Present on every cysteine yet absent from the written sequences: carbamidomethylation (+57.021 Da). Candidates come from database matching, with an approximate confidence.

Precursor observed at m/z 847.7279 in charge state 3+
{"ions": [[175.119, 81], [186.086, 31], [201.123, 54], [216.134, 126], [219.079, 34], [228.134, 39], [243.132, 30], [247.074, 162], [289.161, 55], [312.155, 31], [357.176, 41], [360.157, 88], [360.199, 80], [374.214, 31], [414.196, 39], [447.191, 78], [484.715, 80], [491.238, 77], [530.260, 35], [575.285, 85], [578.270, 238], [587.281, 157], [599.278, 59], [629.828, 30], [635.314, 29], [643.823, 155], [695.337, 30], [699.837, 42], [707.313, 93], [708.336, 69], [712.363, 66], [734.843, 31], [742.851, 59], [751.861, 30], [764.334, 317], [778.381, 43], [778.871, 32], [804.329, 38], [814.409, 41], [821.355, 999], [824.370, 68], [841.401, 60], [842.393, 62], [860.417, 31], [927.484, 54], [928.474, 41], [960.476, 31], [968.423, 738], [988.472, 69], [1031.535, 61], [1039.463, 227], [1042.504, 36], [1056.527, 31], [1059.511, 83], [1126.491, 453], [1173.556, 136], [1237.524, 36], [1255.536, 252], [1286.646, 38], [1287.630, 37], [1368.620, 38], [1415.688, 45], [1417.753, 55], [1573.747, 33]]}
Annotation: y1 = 175.119 | y2 = 289.161 | y3 = 360.199 | y4 = 491.238 | y5 = 578.270 | y6 = 707.313 | y7 = 764.334 | y8 = 821.355 | y9 = 968.423 | y9^2 = 484.715 | y10 = 1039.463 | y11 = 1126.491 | y12 = 1255.536 | y13 = 1368.620 | b2 = 247.074 | b3 = 360.157 | b4 = 447.191 | b5 = 575.285 | b8 = 860.417 | b9 = 988.472 | b10 = 1059.511 | b10^2 = 530.260 | b11 = 1173.556 | b11^2 = 587.281 | b12 = 1286.646 | b12^2 = 643.823 | b13 = 1415.688 | b14^2 = 751.861 | b15 = 1573.747 | y8-NH3 = 804.329 | y12-H2O = 1237.524 | b12-NH3^2 = 635.314 | b13-NH3^2 = 699.837 | b14-H2O^2 = 742.851 | b15-H2O^2 = 778.381 | b15-NH3^2 = 778.871 | a2 = 219.079 | a9 = 960.476 | int AN = 186.086 | int LS = 201.123 | int SK = 216.134 | int NL = 228.134 | int LE = 243.132 | int NLE = 357.176 | int PSTQ = 414.196 | int PSTQAN = 599.278
Putative IDs:
#1 MDLSKPSTQANLESAFGGESMANR, probability 99%
Calculated monoisotopic mass: 2540.1635 Da; Mass error: -0.7 ppm; Bonds covered: 20 of 23; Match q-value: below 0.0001; Stretches of unproven order: M1-D2, P6-T8

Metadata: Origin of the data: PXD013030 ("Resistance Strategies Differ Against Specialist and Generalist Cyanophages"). Experimental condition: organism: Synechococcus; treatment: uninfected. Proteins were cut into peptides with trypsin. The instrument was Q Exactive, and the fragmentation method was HCD.